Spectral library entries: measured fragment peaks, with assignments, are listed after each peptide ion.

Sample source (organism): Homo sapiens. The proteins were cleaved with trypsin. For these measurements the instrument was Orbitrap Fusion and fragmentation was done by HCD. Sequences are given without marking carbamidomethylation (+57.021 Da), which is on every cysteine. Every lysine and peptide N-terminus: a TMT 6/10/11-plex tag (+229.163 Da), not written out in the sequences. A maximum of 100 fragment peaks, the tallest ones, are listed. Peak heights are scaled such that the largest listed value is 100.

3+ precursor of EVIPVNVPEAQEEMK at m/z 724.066
	102.055   2 <Imm-E>
	110.071   4
	120.081   3
	136.076   2
	159.092   2
	169.134   3 <internal-PV-28>
	173.456   6
	175.119   2
	185.071   4
	186.124   4
	197.129   5 <internal-PV>
	199.108   9 <internal-PE-28>
	200.103   2 <internal-AQ>
	227.103   20 <internal-PE>
	230.170   14 <cleaved tag>
	241.082   2
	248.181   7
	255.145   2
	258.108   2 <internal-QE>
	298.140   13 <internal-PEA>
	311.171   20 <internal-PVN>
	315.166   3
	329.145   2 <internal-EAQ>
	334.713   8
	359.213   6 <b1>
	376.276   28 <y1>
	410.241   2 <internal-PVNV>
	426.199   9 <internal-PEAQ>
	430.288   3 <a2>
	438.229   3 <y5-18^2+>
	441.270   2
	458.281   21 <b2>
	473.327   3
	490.320   3
	490.803   3
	507.316   23 <y2>
	531.337   2
	531.757   2
	543.370   5 <a3>
	547.276   2 <y7^2+>
	555.242   5 <internal-PEAQE>
	570.363   4
	571.366   100 <b3>
	581.850   2
	586.794   3 <y8-18^2+>
	587.291   3 <y8-17^2+>
	595.800   14 <y8^2+>
	618.349   3 <y3-18>
	636.360   27 <y3>
	654.431   7
	654.721   3
	668.422   4 <b4>
	676.383   4
	678.342   4
	678.845   4
	684.284   4 <internal-PEAQEE>
	700.411   3
	701.668   2
	702.007   5
	702.341   34
	703.410   2
	704.416   2
	708.421   3
	739.493   2 <a5>
	747.394   4 <y4-18>
	749.330   4
	751.116   2
	760.446   2
	765.403   30 <y4>
	767.487   29 <b5>
	801.468   2
	803.459   2
	805.426   2
	814.455   4
	853.538   5 <a6>
	864.964   2
	875.449   3 <y5-18>
	876.436   6 <y5-17>
	880.535   2
	881.530   65 <b6>
	881.925   2
	893.461   15 <y5>
	909.972   4
	910.472   7
	924.612   2
	929.456   2
	952.607   5 <a7>
	964.497   19 <y6>
	974.450   2
	975.447   4
	980.599   37 <b7>
	994.453   2
	1073.543   2
	1075.535   2 <y7-18>
	1076.522   2 <y7-17>
	1093.542   10 <y7>
	1172.580   3 <y8-18>
	1173.569   4 <y8-17>
	1189.585   3
	1190.593   49 <y8>
Conf.: 99%

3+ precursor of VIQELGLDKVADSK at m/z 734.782
	110.071   12
	120.081   12
	136.076   32
	173.455   40
	173.464   15
	175.119   16
	230.170   75 <cleaved tag>
	248.181   28
	249.160   10
	277.155   7
	301.243   12 <a1>
	319.677   9
	329.239   31 <b1>
	335.150   8
	343.254   6
	343.705   11
	375.235   8
	376.275   31 <y1>
	393.239   24
	402.189   7
	442.323   17 <b2>
	448.725   6
	449.781   11
	450.716   23
	461.750   12
	463.308   62 <y2>
	473.329   7
	477.324   6
	490.712   8
	505.319   16
	530.351   13
	551.338   6
	553.353   70 <y6^2+>
	558.346   5
	570.381   18 <b3>
	578.335   11 <y3>
	593.313   7
	610.865   7 <y7^2+>
	630.401   6
	649.371   20 <y4>
	680.382   6
	686.404   49
	695.917   17 <y9^2+>
	699.424   19 <b4>
	706.395   5
	711.424   5
	720.777   5
	722.390   6
	727.957   16 <b9^2+>
	728.780   5 <precursor-18^3+>
	729.116   18
	729.772   9
	730.076   6
	737.431   8
	748.440   10 <y5>
	752.459   14 <y10^2+>
	755.398   8
	777.486   14 <b10^2+>
	779.443   13
	785.473   58
	801.953   15
	803.373   21
	812.507   10 <b5>
	816.980   11 <y11^2+>
	845.475   6
	866.483   10
	869.527   6 <b6>
	870.518   63 <b12^2+>
	872.485   6
	881.011   16 <y12^2+>
	883.404   7
	898.557   45
	900.425   91
	916.009   13
	922.495   6
	923.040   6
	935.499   5
	937.553   42 <y13^2+>
	948.567   7
	969.442   5
	982.614   5 <b7>
	987.090   16
	988.545   8
	997.446   7
	1014.093   8
	1014.468   38
	1022.608   52
	1023.108   100
	1024.618   75
	1025.433   9
	1026.052   13
	1061.621   22
	1087.598   6
	1097.642   34 <b8>
	1105.606   6
	1127.556   12
	1174.707   7
	1290.620   21
	1403.696   7
	1888.079   6
Conf.: 99%

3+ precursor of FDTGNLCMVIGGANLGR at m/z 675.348
	104.053   14 <Imm-M>
	110.071   2
	116.016   1
	120.081   5 <Imm-F>
	133.043   18 <Imm-C(cam)>
	136.076   4
	158.092   2 <y1-17>
	159.091   2
	173.454   4
	173.464   3
	175.119   6 <y1>
	183.112   2
	185.165   3
	186.087   1 <internal-AN>
	200.139   2 <internal-NL-28>
	203.121   3 <internal-MV-28>
	216.079   2
	228.134   3 <internal-NL>
	230.170   5 <cleaved tag>
	231.115   2 <internal-MV>
	232.141   3 <y2>
	243.108   1 <internal-GAN>
	248.181   3
	264.083   1 <internal-CM-28>
	274.121   2 <internal-LC>
	292.078   3 <internal-CM>
	316.665   2
	328.198   2 <y3-17>
	345.224   2 <y3>
	368.192   2
	373.686   3
	376.275   7
	377.238   2 <b1>
	379.220   1 <y8^2+>
	382.693   3
	385.218   1
	391.146   2 <internal-CMV>
	396.187   3
	407.719   2
	413.214   3
	416.724   1
	430.229   1
	439.234   15
	442.240   2 <y4-17>
	447.748   3
	459.267   4 <y4>
	464.737   2
	465.232   8
	473.243   1
	473.330   4
	473.745   11
	489.357   2
	492.266   6 <b2>
	496.739   2
	505.318   2
	510.737   2
	519.249   4
	530.307   4 <y5>
	539.265   2
	587.326   22 <y6>
	591.368   1
	593.313   6 <b3>
	627.320   3 <y7-17>
	644.348   100 <y7>
	650.336   10 <b4>
	665.376   2
	666.893   5
	736.383   5 <a5>
	740.406   2 <y8-17>
	747.923   3
	757.432   77 <y8>
	763.374   3
	764.378   70 <b5>
	832.473   2
	843.478   2
	849.467   7 <a6>
	854.497   2
	856.500   28 <y9>
	865.819   1
	876.461   2
	877.463   44 <b6>
	931.548   1
	945.479   1
	946.484   29
	987.541   18 <y10>
	1009.497   6 <a7>
	1020.464   3 <b7-17>
	1028.551   1
	1036.493   2
	1037.493   36 <b7>
	1077.523   3
	1092.359   2
	1135.583   2
	1140.534   4 <a8>
	1147.573   7 <y11>
	1151.510   2 <b8-17>
	1168.533   24 <b8>
	1192.656   3
	1239.609   2 <a9>
	1267.602   8 <b9>
Conf.: 99%

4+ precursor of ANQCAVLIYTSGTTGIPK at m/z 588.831
	110.071   2
	120.081   3
	133.043   2 <Imm-C(cam)>
	136.076   7 <Imm-Y>
	143.118   1
	173.459   5
	175.119   1
	199.181   2 <internal-LI-28>
	227.175   1 <internal-LI>
	230.170   9 <cleaved tag>
	237.168   27 <y2^2+>
	242.113   1
	247.107   1 <internal-YT-18>
	248.181   4
	265.118   2 <internal-YT>
	272.158   3 <internal-TGI>
	277.154   1 <internal-IY>
	280.671   4
	289.642   1
	298.155   2
	299.135   1
	306.668   13
	311.135   1
	329.145   2
	330.270   1
	342.187   12
	352.173   4
	375.274   1
	376.275   19 <y1>
	386.166   1
	387.692   6
	390.200   1
	394.729   1
	412.182   1
	415.250   2 <b2>
	423.814   2
	432.277   1
	437.226   9
	469.205   1
	472.327   4
	473.328   100 <y2>
	481.324   2
	487.216   2
	489.360   1
	490.317   1
	493.768   9
	499.250   1
	529.319   2
	531.849   2
	543.307   4 <b3>
	550.311   5
	563.343   2
	575.246   1
	586.412   2 <y3>
	612.330   5
	616.903   3
	618.310   1
	624.884   1
	632.265   1
	643.434   5 <y4>
	650.276   2
	652.423   5
	682.365   1
	701.957   1
	703.339   6 <b4>
	705.372   1
	706.346   2
	716.876   1
	744.483   2 <y5>
	745.354   1
	746.383   2 <a5>
	753.379   1
	763.361   3
	771.406   1
	774.377   23 <b5>
	781.374   1
	788.452   6
	804.473   1
	804.977   2
	805.482   2
	805.982   3
	845.459   2
	846.445   1
	858.439   1
	872.443   1
	873.445   27 <b6>
	902.554   1 <y7>
	951.515   1
	985.527   1
	986.530   21 <b7>
	989.569   1
	1020.514   1
	1090.631   1 <y9>
	1099.614   12 <b8>
	1262.678   3 <b9>
	1363.727   1 <b10>
Conf.: 99%

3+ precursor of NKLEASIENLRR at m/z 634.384
	110.071   8
	112.087   3 <Imm-R-17>
	120.081   7
	136.075   4
	157.108   5 <y1-18>
	159.133   3
	173.150   3
	173.452   4
	173.461   18
	175.119   61 <y1>
	230.170   49 <cleaved tag>
	248.181   25
	259.092   5
	279.677   4 <y4^2+>
	331.218   4 <y2>
	343.254   6
	344.214   3 <b1>
	351.240   3 <b2^2+>
	359.212   7
	376.275   35
	402.252   3
	407.781   4 <b3^2+>
	447.313   6
	456.340   6
	458.307   4
	472.302   15 <b4^2+>
	479.776   11 <y8^2+>
	489.359   9
	504.335   5
	507.822   5 <b5^2+>
	508.261   3
	544.367   4
	551.337   9 <b6^2+>
	558.346   5 <y4>
	576.347   8
	582.014   10
	582.349   57
	586.414   3
	608.373   5
	612.352   4
	614.039   4
	614.372   35
	615.367   3
	616.352   4
	619.380   5
	619.710   7
	620.376   20
	622.706   4
	623.036   8
	624.863   4
	625.375   4
	625.873   6
	626.354   4
	628.046   5
	628.379   36 <precursor-18^3+>
	628.710   100 <precursor-17^3+>
	672.403   10 <b8^2+>
	713.415   7
	729.422   13 <b9^2+>
	732.449   8
	761.460   4
	779.409   4
	785.963   7 <b10^2+>
	786.949   7
	794.462   4
	794.960   8
	796.455   4
	802.444   3
	810.495   7
	822.401   4
	827.982   3
	836.491   8
	841.993   3
	842.495   4
	843.002   12
	850.019   9
	855.502   9 <b11-17^2+>
	863.507   12
	864.013   56 <b11^2+>
	865.503   9
	872.011   14
	872.510   35
	873.010   47
	892.491   5
	908.531   4
	909.557   6
	943.594   6 <b4>
	958.544   6 <y8>
	1037.584   3
	1038.591   4
	1108.625   5
	1109.626   20
	1110.631   28
	1112.635   15
	1113.624   17
	1114.593   11
	1343.785   3 <b8>
	1570.903   3 <b10>
	1571.909   3 <b10 isotope>
	1587.936   4
Conf.: 99%

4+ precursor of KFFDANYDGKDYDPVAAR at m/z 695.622
	110.071   5
	113.071   6
	120.081   9 <Imm-F>
	136.076   5 <Imm-Y>
	141.066   17
	149.529   3
	149.536   5
	149.542   4
	149.549   14
	149.556   5
	149.562   5
	149.569   3
	169.097   5
	173.453   4
	173.463   5
	175.119   15 <y1>
	230.170   17 <cleaved tag>
	248.181   5
	276.134   6
	292.129   4
	294.218   4 <b1^2+>
	304.129   15
	321.155   9
	376.275   8
	389.182   6
	427.289   4
	432.188   15
	441.285   4 <b3^2+>
	496.289   4 <y5-17>
	498.800   34 <b4^2+>
	502.805   4
	513.315   88 <y5>
	534.821   4
	544.347   10
	544.849   11
	591.340   12 <b6^2+>
	594.871   5
	595.252   5
	595.372   10
	610.293   4
	621.344   7
	651.914   5
	660.860   22 <y10^2+>
	663.694   16 <b11^3+>
	672.873   3 <b7^2+>
	673.366   3
	686.929   4
	687.435   6
	691.119   4 <precursor-18^4+>
	691.369   15 <precursor-17^4+>
	691.620   12 <precursor-17^4+ isotope>
	718.377   6 <y11^2+>
	730.384   25 <b8^2+>
	735.459   37
	735.961   100
	746.453   5
	747.356   13
	750.720   8
	756.059   13
	756.392   81 <b13^3+>
	759.389   3
	770.326   4
	788.747   5 <b14^3+>
	789.421   4
	791.404   8 <y7>
	799.903   4 <y12^2+>
	808.404   9
	816.993   5
	817.494   17
	817.993   19
	821.767   5 <b15^3+>
	830.450   4
	844.443   4
	850.775   4
	856.925   4 <y13^2+>
	868.780   4
	869.116   7 <b17^3+>
	871.372   6
	873.007   4
	874.451   17
	874.786   42
	882.020   3
	892.445   13 <y14^2+>
	894.412   4
	895.421   4
	916.483   4
	923.429   3
	964.507   3
	965.006   5
	996.590   3 <b4>
	1055.020   7
	1055.521   16
	1087.453   3
	1087.687   7
	1088.458   4
	1088.693   10
	1107.625   3
	1233.111   4
	1271.573   5
	1316.793   3
Conf.: 99%